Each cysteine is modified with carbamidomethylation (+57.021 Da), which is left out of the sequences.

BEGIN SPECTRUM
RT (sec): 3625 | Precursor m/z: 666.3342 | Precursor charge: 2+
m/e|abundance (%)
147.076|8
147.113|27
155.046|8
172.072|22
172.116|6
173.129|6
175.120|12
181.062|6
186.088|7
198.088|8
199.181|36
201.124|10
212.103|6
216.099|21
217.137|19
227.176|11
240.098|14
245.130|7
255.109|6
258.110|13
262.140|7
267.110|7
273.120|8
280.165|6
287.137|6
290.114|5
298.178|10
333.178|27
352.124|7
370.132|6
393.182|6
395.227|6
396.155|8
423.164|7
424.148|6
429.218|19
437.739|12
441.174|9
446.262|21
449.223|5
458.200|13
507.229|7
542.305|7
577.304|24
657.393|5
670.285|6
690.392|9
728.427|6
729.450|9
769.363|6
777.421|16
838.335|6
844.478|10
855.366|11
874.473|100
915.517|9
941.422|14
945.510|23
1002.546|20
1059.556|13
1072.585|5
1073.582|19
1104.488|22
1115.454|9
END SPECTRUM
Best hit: GNTNAPSIMIGEK
P(correct): 99%
PTMs: none
Elemental formula: C55H94N16O20S
Calculated mass: 1330.6551 Da
Precursor error: -0.9 ppm
Matched intensity: 55%
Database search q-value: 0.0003
Species: Bombyx mori
Precursor neutral mass: 1330.654 Da
Identified fragments: 147.113 [y1+]; 155.046 [b2-NH3+]; 172.072 [b2+]; 173.129 [internal-SI-CO]; 186.088 [internal-NA]; 198.088 [internal-NT-H2O]; 201.124 [internal-SI]; 216.099 [internal-NT]; 255.109 [b3-H2O+]; 273.120 [b3+]; 280.165 [internal-PSI-H2O]; 287.137 [internal-TNA]; 298.178 [internal-PSI]; 333.178 [y3+]; 370.132 [b4-NH3+]; 429.218 [internal-PSIM]; 437.739 [y8++]; 441.174 [b5-NH3+]; 446.262 [y4+]; 458.200 [b5+]; 542.305 [internal-PSIMI]; 577.304 [y5+]; 690.392 [y6+]; 777.421 [y7+]; 874.473 [y8+]; 945.510 [y9+]; 1059.556 [y10+]

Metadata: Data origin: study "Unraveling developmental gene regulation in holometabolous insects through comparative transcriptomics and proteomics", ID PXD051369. The origin of the sample is Bombyx mori. Sample details: material: whole animal; time: pupa, day 3 post-pupation; stage: pupa. For digestion, trypsin was used. Instrument: Orbitrap Exploris 480 (fragmentation by HCD).